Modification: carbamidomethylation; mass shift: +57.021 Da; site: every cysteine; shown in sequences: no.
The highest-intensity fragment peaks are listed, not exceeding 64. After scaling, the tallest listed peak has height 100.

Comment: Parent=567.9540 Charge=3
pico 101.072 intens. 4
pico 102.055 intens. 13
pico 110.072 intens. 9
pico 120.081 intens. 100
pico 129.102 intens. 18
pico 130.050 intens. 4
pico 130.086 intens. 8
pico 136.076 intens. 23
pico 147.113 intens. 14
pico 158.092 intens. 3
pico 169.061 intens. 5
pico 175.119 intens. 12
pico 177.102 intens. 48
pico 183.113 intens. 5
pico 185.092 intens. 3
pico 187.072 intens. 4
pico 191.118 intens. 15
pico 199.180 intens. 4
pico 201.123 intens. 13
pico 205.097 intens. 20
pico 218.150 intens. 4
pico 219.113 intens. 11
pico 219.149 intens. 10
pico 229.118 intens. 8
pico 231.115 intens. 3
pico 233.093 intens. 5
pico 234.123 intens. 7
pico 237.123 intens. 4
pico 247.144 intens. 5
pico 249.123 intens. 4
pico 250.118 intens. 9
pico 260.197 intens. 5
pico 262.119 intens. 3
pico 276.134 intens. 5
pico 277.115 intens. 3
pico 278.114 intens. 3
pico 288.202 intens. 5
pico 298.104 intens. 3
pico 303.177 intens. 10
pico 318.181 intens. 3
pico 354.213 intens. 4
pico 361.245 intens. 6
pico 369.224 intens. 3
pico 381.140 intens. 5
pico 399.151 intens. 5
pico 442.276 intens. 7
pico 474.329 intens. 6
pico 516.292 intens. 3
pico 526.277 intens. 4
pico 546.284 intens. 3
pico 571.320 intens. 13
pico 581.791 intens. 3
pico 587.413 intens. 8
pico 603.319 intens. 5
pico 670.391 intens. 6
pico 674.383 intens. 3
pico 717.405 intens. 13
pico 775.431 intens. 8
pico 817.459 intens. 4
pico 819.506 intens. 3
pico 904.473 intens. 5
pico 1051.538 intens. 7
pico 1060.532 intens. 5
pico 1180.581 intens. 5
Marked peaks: 147.113 is y(1) +K, 218.150 is y(2) +A, 546.284 is y(5) +EQA, 674.383 is y(6) +K, 775.431 is y(7) +T, 904.473 is y(8) +E, 1051.538 is y(9) +F, 526.277 is y(9)^2, 1180.581 is y(10) +E, 205.097 is b(2) +GF, 276.134 is b(3) +A, 129.102 is y(1)-18, 130.086 is y(1)-17, 201.123 is y(2)-17, 581.791 is y(10)-18^2, 177.102 is a(2), 191.118 is int. FA-28, 219.113 is int. FA, 219.149 is int. FV-28, 229.118 is int. VE, 247.144 is int. FV, 318.181 is int. AFV, 101.072 is Imm-Q, 102.055 is Imm-E, 120.081 is Imm-F
What it could be:
- GFAFVEFETKEQAAK - confident
Modifications: none
Chemical formula: C79H116N18O24
Share of listed intensity explained: 59%
Bond coverage: 10 of 14
Source protein: La-related protein 7 (LARP7, Q4G0J3)
Taxon: Homo sapiens
Neutral mass: 1700.840 Da
Stretches of unproven order: G1-F2, F4-V5, E11-A13

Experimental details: The sample was sourced from Homo sapiens. The sample: material: peripheral blood mononuclear cells; treatment: untreated control; extract: nuclear proteins; method: Q Exactive LC-MS/MS. Proteolytic enzyme: trypsin. Fragmentation method: HCD.